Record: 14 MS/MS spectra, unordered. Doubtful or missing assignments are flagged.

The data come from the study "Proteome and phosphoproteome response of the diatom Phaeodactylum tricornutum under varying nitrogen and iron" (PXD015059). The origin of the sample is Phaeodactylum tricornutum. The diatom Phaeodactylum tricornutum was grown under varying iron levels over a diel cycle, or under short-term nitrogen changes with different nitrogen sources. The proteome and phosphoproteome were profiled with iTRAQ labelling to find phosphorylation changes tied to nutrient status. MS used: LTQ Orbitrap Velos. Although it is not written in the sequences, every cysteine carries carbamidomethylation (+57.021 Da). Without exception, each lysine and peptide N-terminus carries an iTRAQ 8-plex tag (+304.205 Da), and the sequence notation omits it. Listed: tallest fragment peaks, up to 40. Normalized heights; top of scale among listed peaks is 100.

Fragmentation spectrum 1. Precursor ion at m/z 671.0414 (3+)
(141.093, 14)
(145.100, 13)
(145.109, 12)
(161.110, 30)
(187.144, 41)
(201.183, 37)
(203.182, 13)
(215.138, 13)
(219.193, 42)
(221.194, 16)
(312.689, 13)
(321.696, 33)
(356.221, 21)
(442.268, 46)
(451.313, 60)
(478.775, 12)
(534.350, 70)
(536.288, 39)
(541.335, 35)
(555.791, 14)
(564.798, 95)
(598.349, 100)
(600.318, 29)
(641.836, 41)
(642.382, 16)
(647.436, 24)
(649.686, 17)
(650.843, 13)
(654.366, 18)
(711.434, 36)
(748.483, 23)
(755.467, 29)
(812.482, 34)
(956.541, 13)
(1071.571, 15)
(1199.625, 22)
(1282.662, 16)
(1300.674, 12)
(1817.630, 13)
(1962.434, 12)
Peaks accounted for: 451.31 (y1 +K), 598.35 (y2 +M(+15.99)), 711.43 (y3 +I), 356.22 (y3^2), 812.48 (y4 +T), 442.27 (b1 +H), 541.34 (b2 +V), 642.38 (b3 +T), 321.70 (b3^2), 755.47 (b4 +I), 956.54 (b6 +SN), 478.78 (b6^2), 1071.57 (b7 +D), 536.29 (b7^2), 564.80 (b8^2 +G), 1199.63 (b9 +A), 600.32 (b9^2), 1300.67 (b10 +T), 650.84 (b10^2), 534.35 (y2-CH4SO), 647.44 (y3-CH4SO), 748.48 (y4-CH4SO), 312.69 (b3-H2O^2), 555.79 (b8-H2O^2), 1282.66 (b10-H2O), 641.84 (b10-H2O^2), 187.14 (int(TI-CO)), 215.14 (int(TI))
Candidates, best first:
1. HVTISNDGATIM(+15.99)K (confidence 0.99)

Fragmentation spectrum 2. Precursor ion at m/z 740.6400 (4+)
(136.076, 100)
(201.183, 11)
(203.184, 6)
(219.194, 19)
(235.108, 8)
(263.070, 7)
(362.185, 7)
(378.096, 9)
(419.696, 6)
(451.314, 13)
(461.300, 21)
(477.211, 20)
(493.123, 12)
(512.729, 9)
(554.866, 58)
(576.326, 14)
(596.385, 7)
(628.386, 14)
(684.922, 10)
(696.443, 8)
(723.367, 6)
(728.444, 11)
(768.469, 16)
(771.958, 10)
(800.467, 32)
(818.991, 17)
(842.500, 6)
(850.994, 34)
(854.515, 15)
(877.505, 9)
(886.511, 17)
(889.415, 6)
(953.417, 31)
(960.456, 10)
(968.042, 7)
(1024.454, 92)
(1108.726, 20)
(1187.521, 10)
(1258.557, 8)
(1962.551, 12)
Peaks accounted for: 451.31 (y1 +K), 1108.73 (y4 +PQK), 554.87 (y4^2), 628.39 (y5^2 +M(+15.99)), 684.92 (y6^2 +L), 728.44 (y7^2 +S), 771.96 (y8^2 +S), 800.47 (y9^2 +G), 850.99 (y10^2 +T), 886.51 (y11^2 +A), 968.04 (y12^2 +Y), 461.30 (b2 +GV), 576.33 (b3 +D), 723.37 (b4 +M(+15.99)), 953.42 (b6 +DD), 1024.45 (b7 +A), 1187.52 (b8 +Y), 1258.56 (b9 +A), 596.39 (y5-CH4SO^2), 696.44 (y7-CH4SO^2), 768.47 (y9-CH4SO^2), 818.99 (y10-CH4SO^2), 854.52 (y11-CH4SO^2), 877.51 (y11-H2O^2), 889.42 (b6-CH4SO), 960.46 (b7-CH4SO), 235.11 (int(AY)), 263.07 (int(DM(+15.99))), 378.10 (int(DM(+15.99)D)), 493.12 (int(DM(+15.99)DD)), 136.08 (imm(Y))
Candidates, best first:
1. GVDM(+15.99)DDAYATGSSLM(+15.99)PQKK at M+1 (confidence 0.99)

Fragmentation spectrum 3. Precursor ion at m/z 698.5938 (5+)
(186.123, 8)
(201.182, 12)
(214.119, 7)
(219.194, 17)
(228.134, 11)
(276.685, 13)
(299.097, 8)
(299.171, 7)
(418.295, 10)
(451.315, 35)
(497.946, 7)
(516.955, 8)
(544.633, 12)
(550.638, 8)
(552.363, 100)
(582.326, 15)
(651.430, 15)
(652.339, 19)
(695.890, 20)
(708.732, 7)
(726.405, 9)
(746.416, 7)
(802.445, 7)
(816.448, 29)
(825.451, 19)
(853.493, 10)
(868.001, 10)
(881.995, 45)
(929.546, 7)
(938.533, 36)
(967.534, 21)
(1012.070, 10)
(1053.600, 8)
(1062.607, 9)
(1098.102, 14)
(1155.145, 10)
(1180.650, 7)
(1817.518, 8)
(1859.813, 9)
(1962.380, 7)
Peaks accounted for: 451.32 (y1 +K), 552.36 (y2 +T), 276.69 (y2^2), 651.43 (y3 +V), 853.49 (y5 +DS), 967.53 (y6 +N), 1180.65 (y8 +NV), 582.33 (y21^5), 418.30 (b1 +L), 695.89 (b6^2), 746.42 (b7^2 +T), 825.45 (b9^2 +GT), 882.00 (b10^2 +L), 938.53 (b11^2 +L), 1012.07 (b12^2 +F), 1098.10 (b14^2 +TA), 816.45 (b9-H2O^2), 1053.60 (b13-H2O^2), 186.12 (int(NV-CO)), 214.12 (int(NV)), 228.13 (int(IN)), 299.17 (int(AIN))
Candidates, best first:
1. LYTM(+15.99)EKTGTLLFTAINVNDSVTK at M+1 (confidence 0.98)

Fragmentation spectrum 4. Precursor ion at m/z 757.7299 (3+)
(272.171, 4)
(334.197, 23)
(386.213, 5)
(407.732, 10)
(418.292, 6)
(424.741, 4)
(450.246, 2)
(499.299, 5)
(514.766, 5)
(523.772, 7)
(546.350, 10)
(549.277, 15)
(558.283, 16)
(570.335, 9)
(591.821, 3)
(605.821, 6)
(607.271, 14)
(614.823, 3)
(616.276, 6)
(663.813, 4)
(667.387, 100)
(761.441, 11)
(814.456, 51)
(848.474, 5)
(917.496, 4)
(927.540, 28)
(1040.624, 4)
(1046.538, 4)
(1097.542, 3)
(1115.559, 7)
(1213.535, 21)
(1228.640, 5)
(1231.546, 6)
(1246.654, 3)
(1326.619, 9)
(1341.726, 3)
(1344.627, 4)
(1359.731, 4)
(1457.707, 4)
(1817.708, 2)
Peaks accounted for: 272.17 (y2 +PR), 386.21 (y3 +N), 499.30 (y4 +L), 570.34 (y5 +A), 667.39 (y6 +P), 334.20 (y6^2), 814.46 (y7 +F), 407.73 (y7^2), 927.54 (y8 +L), 1040.62 (y9 +L), 418.29 (b1 +L), 546.35 (b2 +Q), 761.44 (b4 +SQ), 848.47 (b5 +S), 1231.55 (b8 +S(+79.97)ES), 1344.63 (b9 +L), 1457.71 (b10 +L), 917.50 (b6-H3PO4), 1046.54 (b7-H3PO4), 1213.54 (b8-H2O), 1246.65 (b9-H3PO4), 1326.62 (b9-H2O), 1359.73 (b10-H3PO4)
Candidates, best first:
1. LQSQSS(+79.97)ESLLFPALNPR (confidence 0.98)

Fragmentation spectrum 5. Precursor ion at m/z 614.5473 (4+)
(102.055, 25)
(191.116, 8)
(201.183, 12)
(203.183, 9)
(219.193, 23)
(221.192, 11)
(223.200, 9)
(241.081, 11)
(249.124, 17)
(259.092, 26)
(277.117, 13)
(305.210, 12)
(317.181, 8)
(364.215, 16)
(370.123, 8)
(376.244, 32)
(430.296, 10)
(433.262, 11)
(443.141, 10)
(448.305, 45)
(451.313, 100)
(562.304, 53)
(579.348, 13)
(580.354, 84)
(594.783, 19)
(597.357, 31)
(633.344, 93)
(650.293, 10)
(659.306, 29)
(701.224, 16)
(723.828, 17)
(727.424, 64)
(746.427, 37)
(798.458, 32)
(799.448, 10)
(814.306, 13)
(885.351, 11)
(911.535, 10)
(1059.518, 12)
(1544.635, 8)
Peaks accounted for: 451.31 (y1 +K), 580.35 (y2 +E), 727.42 (y3 +F), 364.22 (y3^2), 798.46 (y4 +A), 911.54 (y5 +L), 376.24 (b1 +A), 433.26 (b2 +G), 562.30 (b3 +E), 633.34 (b4 +A), 746.43 (b5 +L), 1544.64 (b11), 1059.52 (b8-H3PO4), 241.08 (int(EE-H2O)), 249.12 (int(FE-CO)), 259.09 (int(EE)), 277.12 (int(FE)), 102.06 (imm(E)), 305.21 (whole tag), 799.45 (y4 iso1)
Candidates, best first:
1. AGEALDS(+79.97)EEEELAFEK (confidence 0.99)

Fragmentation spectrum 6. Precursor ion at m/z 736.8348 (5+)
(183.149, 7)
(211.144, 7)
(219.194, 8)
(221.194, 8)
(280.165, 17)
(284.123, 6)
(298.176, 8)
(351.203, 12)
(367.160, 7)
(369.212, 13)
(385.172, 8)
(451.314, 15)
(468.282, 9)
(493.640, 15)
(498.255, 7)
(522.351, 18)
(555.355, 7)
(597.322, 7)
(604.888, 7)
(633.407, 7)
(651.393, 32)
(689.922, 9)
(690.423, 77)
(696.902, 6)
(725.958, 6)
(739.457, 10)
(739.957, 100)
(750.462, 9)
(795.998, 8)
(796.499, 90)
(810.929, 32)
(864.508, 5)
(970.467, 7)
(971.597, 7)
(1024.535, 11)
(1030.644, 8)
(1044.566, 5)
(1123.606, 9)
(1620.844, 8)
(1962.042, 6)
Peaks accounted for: 451.31 (y1 +K), 522.35 (y2 +A), 651.39 (y3 +E), 750.46 (y4 +V), 864.51 (y5 +N), 1024.54 (y6 +C), 1123.61 (y7 +V), 1620.84 (y12), 810.93 (y12^2), 1044.57 (y17^2), 555.36 (b5^2), 604.89 (b6^2 +V), 633.41 (b7^2 +G), 690.42 (b8^2 +N), 739.96 (b9^2 +V), 796.50 (b10^2 +L), 971.60 (b14-H2O^2), 183.15 (int(LP-CO)), 211.14 (int(LP)), 280.17 (int(PLS-H2O)), 284.12 (int(PEG)), 298.18 (int(PLS)), 369.21 (int(PLSA)), 385.17 (int(PEGT)), 468.28 (int(PLSAV)), 498.26 (int(PEGTI)), 597.32 (int(PEGTIV))
Candidates, best first:
1. KASLTVGNVLPLSAVPEGTIVCNVEAK at M+1 (confidence 0.99)

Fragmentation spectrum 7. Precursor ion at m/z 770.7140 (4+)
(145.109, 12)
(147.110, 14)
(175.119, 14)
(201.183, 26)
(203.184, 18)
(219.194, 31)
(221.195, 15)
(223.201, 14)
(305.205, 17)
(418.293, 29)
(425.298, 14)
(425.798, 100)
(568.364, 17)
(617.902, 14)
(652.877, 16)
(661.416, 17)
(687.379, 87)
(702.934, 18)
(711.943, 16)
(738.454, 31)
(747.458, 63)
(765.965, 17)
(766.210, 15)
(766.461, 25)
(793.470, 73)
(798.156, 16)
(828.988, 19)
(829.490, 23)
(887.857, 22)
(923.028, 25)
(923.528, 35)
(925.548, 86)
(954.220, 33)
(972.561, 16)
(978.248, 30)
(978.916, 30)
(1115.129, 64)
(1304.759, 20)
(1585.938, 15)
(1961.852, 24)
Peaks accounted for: none
Candidates, best first: not identified

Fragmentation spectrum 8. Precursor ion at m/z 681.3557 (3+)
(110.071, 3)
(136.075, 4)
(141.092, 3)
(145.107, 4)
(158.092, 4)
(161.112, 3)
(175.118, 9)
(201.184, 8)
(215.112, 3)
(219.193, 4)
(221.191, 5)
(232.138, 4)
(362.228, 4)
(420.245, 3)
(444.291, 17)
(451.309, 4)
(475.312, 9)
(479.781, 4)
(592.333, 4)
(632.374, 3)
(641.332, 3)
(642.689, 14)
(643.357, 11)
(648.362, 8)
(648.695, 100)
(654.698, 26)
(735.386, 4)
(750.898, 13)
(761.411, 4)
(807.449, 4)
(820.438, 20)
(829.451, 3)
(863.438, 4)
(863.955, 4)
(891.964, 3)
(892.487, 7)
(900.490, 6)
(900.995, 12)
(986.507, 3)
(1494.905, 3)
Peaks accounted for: 175.12 (y1 +R), 232.14 (y2 +G), 444.29 (y4 +IV), 761.41 (y7 +TTD), 362.23 (b1 +G), 475.31 (b2 +I), 479.78 (b6^2), 641.33 (b9^2 +GVS(+79.97)), 158.09 (y1-NH3), 215.11 (y2-NH3), 986.51 (y10-H3PO4), 735.39 (y14-H3PO4^2), 592.33 (b9-H3PO4^2), 750.90 (b12-H3PO4^2), 807.45 (b13-H3PO4^2), 648.70 (precursor-H3PO4^3)
Candidates, best first:
1. GIPRTEGVS(+79.97)TTDIVGR (confidence 0.98)

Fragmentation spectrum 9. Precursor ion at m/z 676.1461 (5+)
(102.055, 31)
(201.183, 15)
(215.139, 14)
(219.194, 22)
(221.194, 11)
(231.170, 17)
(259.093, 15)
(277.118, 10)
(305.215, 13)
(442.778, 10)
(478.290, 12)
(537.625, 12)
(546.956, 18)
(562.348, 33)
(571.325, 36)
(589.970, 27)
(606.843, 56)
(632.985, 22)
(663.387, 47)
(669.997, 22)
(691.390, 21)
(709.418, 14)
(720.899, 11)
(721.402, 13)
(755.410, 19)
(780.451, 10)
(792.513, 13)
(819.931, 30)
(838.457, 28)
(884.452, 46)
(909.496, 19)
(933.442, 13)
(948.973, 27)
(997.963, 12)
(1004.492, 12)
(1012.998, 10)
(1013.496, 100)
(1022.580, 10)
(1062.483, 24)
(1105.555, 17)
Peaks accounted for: 231.17 (y2 +LV), 792.51 (y4 +KE), 691.39 (y9^2), 442.78 (b2^2 +M(+15.99)K), 478.29 (b3^2 +A), 571.33 (b5^2 +GE), 606.84 (b6^2 +A), 663.39 (b7^2 +L), 720.90 (b8^2 +D), 933.44 (b11^2 +S(+79.97)EE), 997.96 (b12^2 +E), 1062.48 (b13^2 +E), 755.41 (b9-H3PO4^2), 819.93 (b10-H3PO4^2), 884.45 (b11-H3PO4^2), 948.97 (b12-H3PO4^2), 1013.50 (b13-H3PO4^2), 1105.56 (b15-H3PO4^2), 259.09 (int(EE)), 277.12 (int(FE)), 562.35 (int(EK)), 709.42 (int(FEK)), 780.45 (int(AFEK)), 838.46 (int(FEKE)), 102.06 (imm(E)), 305.22 (whole tag), 721.40 (b8^2 iso1)
Candidates, best first:
1. M(+15.99)KAGEALDS(+79.97)EEEELAFEKELV at M+1 (confidence 0.99)

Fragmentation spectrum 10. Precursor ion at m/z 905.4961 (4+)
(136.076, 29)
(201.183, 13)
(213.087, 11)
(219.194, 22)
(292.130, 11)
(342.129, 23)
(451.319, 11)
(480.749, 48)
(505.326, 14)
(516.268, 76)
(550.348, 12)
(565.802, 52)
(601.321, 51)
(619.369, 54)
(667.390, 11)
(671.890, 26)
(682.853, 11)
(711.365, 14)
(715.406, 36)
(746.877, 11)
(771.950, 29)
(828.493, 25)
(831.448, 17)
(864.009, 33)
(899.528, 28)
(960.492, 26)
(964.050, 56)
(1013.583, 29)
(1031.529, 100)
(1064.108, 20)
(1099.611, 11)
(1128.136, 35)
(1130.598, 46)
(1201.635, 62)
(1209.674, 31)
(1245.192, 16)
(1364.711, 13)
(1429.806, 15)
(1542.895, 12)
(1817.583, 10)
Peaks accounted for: 451.32 (y1 +K), 667.39 (y3 +SE), 550.35 (y4^2 +K), 671.89 (y7^2 +GAD), 1429.81 (y8 +S), 715.41 (y8^2), 1542.90 (y9 +L), 771.95 (y9^2), 828.49 (y10^2 +I), 864.01 (y11^2 +A), 899.53 (y12^2 +A), 964.05 (y13^2 +Q(+0.98)), 1013.58 (y14^2 +V), 1064.11 (y15^2 +T), 1128.14 (y17^2 +GA), 1209.67 (y18^2 +Y), 1245.19 (y19^2 +A), 505.33 (b2 +SI), 619.37 (b3 +N), 831.45 (b5 +PD), 960.49 (b6 +E), 1031.53 (b7 +A), 1130.60 (b8 +V), 1201.64 (b9 +A), 1364.71 (b10 +Y), 213.09 (int(PD)), 292.13 (int(AYG)), 342.13 (int(PDE)), 136.08 (imm(Y))
Candidates, best first:
1. SINPDEAVAYGATVQ(+0.98)AAILSGADKSEK (confidence 0.90)

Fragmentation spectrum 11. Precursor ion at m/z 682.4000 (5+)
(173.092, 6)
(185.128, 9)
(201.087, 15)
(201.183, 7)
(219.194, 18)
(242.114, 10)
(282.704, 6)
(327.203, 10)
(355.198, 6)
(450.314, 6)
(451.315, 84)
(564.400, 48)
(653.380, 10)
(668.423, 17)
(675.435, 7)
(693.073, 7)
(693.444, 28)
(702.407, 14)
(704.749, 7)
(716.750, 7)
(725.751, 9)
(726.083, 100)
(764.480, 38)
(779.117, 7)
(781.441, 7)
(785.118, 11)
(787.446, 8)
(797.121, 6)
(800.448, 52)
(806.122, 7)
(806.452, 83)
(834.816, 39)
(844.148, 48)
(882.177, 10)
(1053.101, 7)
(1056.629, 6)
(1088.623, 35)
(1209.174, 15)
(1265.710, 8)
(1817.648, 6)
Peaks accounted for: none
Candidates, best first: none found

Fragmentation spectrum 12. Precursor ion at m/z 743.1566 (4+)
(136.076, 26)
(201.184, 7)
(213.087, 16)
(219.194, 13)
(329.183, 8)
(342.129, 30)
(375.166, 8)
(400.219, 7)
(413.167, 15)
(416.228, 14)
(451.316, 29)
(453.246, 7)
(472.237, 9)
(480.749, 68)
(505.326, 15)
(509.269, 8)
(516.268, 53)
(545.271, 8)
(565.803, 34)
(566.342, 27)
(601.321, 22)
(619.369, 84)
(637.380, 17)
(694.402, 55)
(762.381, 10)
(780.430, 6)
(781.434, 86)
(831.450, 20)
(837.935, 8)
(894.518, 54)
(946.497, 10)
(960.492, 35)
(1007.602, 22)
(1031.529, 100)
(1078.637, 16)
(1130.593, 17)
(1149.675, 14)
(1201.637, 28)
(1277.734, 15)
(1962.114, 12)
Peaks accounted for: 451.32 (y1 +K), 566.34 (y2 +D), 637.38 (y3 +A), 694.40 (y4 +G), 781.43 (y5 +S), 894.52 (y6 +L), 1007.60 (y7 +I), 1078.64 (y8 +A), 1149.68 (y9 +A), 1277.73 (y10 +Q), 505.33 (b2 +SI), 619.37 (b3 +N), 831.45 (b5 +PD), 960.49 (b6 +E), 1031.53 (b7 +A), 1130.59 (b8 +V), 1201.64 (b9 +A), 213.09 (int(PD)), 329.18 (int(TVQ)), 342.13 (int(PDE)), 400.22 (int(ATVQ)), 413.17 (int(PDEA)), 136.08 (imm(Y))
Candidates, best first:
1. SINPDEAVAYGATVQAAILSGADK (confidence 0.99)

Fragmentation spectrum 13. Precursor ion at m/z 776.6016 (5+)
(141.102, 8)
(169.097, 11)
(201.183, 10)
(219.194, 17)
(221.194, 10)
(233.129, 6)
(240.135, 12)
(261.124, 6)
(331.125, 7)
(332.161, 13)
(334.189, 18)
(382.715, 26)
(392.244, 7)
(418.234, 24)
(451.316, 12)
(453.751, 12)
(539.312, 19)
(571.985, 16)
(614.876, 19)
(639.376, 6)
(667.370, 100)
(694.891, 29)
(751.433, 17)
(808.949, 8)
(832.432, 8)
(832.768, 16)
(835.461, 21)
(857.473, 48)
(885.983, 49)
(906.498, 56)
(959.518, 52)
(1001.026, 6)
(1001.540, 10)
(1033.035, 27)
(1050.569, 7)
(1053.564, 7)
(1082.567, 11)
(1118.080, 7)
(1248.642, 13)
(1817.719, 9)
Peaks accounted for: 451.32 (y1 +K), 614.88 (y6^2), 694.89 (y7^2 +C), 751.43 (y8^2 +I), 808.95 (y9^2 +D), 857.47 (y10^2 +P), 571.99 (y10^3), 885.98 (y11^2 +G), 959.52 (y12^2 +F), 1033.04 (y13^2 +M(+15.99)), 1082.57 (y14^2 +V), 1118.08 (y15^2 +A), 832.43 (y17^3 +PY), 392.24 (b1 +S), 539.31 (b2 +F), 667.37 (b3 +Q), 835.46 (b5 +PA), 906.50 (b6 +A), 1053.56 (b7 +F), 1001.03 (y13-CH4SO^2), 1050.57 (y14-CH4SO^2), 639.38 (a3), 141.10 (int(PA-CO)), 169.10 (int(PA)), 233.13 (int(PY-CO)), 240.14 (int(PAA)), 261.12 (int(PY)), 331.13 (int(GGES)), 332.16 (int(PYA)), 832.77 (y17^3 iso1), 1001.54 (y13-CH4SO^2 iso1)
Candidates, best first:
1. SFQPAAFGGESPYAVM(+15.99)FGPDICGSSNKK at M+1 (confidence 0.99)

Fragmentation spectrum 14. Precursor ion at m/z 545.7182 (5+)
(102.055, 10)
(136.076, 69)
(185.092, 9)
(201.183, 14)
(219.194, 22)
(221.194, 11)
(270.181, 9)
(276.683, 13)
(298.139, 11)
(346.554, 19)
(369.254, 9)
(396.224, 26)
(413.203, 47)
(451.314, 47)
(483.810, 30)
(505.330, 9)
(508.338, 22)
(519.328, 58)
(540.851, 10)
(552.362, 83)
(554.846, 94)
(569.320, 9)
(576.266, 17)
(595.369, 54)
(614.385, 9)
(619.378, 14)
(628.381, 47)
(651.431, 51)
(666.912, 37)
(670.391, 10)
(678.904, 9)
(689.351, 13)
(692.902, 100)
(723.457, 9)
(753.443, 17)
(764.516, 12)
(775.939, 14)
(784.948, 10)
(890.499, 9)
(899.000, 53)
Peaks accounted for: 451.31 (y1 +K), 552.36 (y2 +T), 276.68 (y2^2), 651.43 (y3 +V), 764.52 (y4 +I), 670.39 (y9^2), 369.25 (b1^2 +K), 483.81 (b3^2 +TQ), 519.33 (b4^2 +A), 554.85 (b5^2 +A), 628.38 (b6^2 +F), 692.90 (b7^2 +E), 784.95 (b9^2 +PS), 899.00 (b11^2 +LD), 619.38 (b6-H2O^2), 775.94 (b9-H2O^2), 185.09 (int(PS)), 413.20 (int(PSLD)), 576.27 (int(PSLDY)), 689.35 (int(PSLDYI)), 102.06 (imm(E)), 136.08 (imm(Y))
Candidates, best first:
1. KTQAAFEPSLDYIVTK at M+1 (confidence 0.99)